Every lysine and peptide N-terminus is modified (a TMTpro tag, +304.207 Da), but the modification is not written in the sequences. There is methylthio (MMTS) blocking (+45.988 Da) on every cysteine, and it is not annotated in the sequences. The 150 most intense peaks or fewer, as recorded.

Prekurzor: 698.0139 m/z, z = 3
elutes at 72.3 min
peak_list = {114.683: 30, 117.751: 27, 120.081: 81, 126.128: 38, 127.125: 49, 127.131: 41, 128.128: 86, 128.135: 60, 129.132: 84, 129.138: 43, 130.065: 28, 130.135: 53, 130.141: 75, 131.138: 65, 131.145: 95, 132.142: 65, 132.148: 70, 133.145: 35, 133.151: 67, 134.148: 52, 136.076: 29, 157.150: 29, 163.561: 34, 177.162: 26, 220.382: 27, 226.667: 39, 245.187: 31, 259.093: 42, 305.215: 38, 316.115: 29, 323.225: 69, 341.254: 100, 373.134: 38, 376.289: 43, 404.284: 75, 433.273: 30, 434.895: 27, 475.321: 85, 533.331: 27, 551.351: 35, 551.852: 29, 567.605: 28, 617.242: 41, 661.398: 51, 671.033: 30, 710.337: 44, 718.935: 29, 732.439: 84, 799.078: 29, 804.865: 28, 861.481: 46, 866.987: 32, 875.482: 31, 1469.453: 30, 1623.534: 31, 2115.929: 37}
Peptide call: VAWAEADENEEEAVIL
Chance of being right: 90%
Mods: only the fixed ones
Chemical formula: C86[13C]7H143N19[15N]2O33
Monoisotopic mass: 2091.0333 Da
Precursor error: -6.4 ppm
Bonds covered: 6 of 15
Organism: Homo sapiens
Neutral mass: 2091.020 Da
Explained peaks: y2 = 245.187 | b1 = 404.284 | b2 = 475.321 | b3 = 661.398 | b4 = 732.439 | b5 = 861.481 | a1 = 376.289 | int EAD = 316.115 | int ENE = 373.134 | cleaved tag = 305.215 | tag reporter = 126.128 | tag reporter = 127.125 | tag reporter = 127.131 | tag reporter = 128.128 | tag reporter = 128.135 | tag reporter = 129.132 | tag reporter = 129.138 | tag reporter = 130.135 | tag reporter = 130.141 | tag reporter = 131.138 | tag reporter = 131.145 | tag reporter = 132.142 | tag reporter = 132.148 | tag reporter = 133.145 | tag reporter = 133.151 | tag reporter = 134.148

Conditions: The analysed material came from Homo sapiens. Conditions of this sample: strain: LNCaP; material: nuclear lysate. Protease: trypsin. Which instrument and fragmentation? Orbitrap Exploris 480 and HCD.